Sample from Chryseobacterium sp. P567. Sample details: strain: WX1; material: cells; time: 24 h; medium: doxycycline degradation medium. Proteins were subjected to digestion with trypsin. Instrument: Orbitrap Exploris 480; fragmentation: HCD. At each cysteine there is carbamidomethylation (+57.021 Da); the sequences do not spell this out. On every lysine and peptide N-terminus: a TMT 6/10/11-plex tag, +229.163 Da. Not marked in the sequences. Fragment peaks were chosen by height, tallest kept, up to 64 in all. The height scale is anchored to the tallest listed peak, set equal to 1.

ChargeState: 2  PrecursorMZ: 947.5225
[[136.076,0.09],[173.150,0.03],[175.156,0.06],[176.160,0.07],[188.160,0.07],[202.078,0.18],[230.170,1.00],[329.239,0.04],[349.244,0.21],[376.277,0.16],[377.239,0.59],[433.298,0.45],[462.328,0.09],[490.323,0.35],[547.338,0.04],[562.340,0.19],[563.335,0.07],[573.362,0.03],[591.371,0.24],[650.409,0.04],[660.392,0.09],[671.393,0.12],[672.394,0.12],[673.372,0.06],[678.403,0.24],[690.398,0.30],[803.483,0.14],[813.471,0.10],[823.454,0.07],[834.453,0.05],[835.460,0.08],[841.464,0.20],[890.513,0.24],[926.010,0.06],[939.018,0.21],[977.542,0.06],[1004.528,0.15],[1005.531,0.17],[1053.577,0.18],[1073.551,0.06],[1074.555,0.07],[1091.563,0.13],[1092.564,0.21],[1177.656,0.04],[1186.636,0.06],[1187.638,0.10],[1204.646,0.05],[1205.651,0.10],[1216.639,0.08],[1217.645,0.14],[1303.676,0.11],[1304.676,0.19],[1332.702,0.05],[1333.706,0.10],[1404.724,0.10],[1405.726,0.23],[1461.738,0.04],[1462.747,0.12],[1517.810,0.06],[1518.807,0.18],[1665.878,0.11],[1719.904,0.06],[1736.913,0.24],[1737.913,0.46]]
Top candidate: FLTSYYSIQEGK [near certain]
Formula: C83[13C]8H138N16[15N]2O25; Theoretical neutral mass: 1893.0290 Da; Mass error: +0.8 ppm; Intensity explained: 67%; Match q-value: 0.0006; Precursor neutral mass: 1893.030 Da; Order not shown by the fragments: none
Fragment annotation:
136.076  Imm-Y
230.170  whole tag
349.244  a1
376.277  y1
377.239  b1
433.298  y2
462.328  a2
490.323  b2
562.340  y3
573.362  b3-H2O
591.371  b3
650.409  a4
660.392  b4-H2O
672.394  y4-H2O
673.372  y4-NH3
678.403  b4
690.398  y4
803.483  y5
813.471  a5
823.454  b5-H2O
841.464  b5
890.513  y6
939.018  parent-NH3++
1004.528  b6
1005.531  b6 isotope
1053.577  y7
1073.551  b7-H2O
1074.555  b7-H2O isotope
1091.563  b7
1186.636  b8-H2O
1204.646  b8
1216.639  y8
1303.676  y9
1332.702  b9
1404.724  y10
1461.738  b10
1517.810  y11